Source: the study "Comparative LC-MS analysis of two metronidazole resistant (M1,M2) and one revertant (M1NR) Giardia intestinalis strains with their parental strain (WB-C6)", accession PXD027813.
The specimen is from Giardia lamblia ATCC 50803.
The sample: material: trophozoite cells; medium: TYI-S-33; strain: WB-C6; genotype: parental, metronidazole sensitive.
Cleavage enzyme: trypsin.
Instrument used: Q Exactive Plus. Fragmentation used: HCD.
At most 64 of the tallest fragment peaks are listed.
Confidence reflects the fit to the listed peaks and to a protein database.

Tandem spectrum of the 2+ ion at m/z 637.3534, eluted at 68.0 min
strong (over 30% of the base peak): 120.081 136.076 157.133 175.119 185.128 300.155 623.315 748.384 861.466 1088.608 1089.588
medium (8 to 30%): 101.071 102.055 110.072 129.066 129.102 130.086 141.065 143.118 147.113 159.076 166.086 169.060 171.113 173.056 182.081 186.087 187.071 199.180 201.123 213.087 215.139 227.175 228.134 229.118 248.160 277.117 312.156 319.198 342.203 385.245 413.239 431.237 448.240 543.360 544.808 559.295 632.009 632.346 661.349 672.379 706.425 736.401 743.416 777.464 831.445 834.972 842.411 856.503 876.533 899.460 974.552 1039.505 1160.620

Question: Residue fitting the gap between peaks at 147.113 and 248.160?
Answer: They sit 101.047 apart, and that matches threonine (T) (residue mass 101.048).

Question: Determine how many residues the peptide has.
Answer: 12 residues.

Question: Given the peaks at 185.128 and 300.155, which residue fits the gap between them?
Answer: Difference 115.027, in line with aspartate (D) (residue mass 115.027).

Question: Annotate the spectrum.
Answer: {"y1": 147.113, "y2": 248.160, "y3": 319.198, "y4": 448.240, "y6": 661.349, "y7": 748.384, "y8": 861.466, "y8++": 431.237, "y9": 974.552, "y11": 1160.620, "b2": 185.128, "b3": 300.155, "b4": 413.239, "y1-H2O": 129.102, "y1-NH3": 130.086, "a2": 157.133, "a4": 385.245, "int DLL": 342.203, "imm E": 102.055}

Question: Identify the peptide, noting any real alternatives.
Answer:
1. LADLLSNVEATK | high, 99%

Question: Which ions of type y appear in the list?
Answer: y1, y2, y3, y4, y6, y7, y8, y9 and y11.

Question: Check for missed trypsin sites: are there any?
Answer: Missed sites: 0.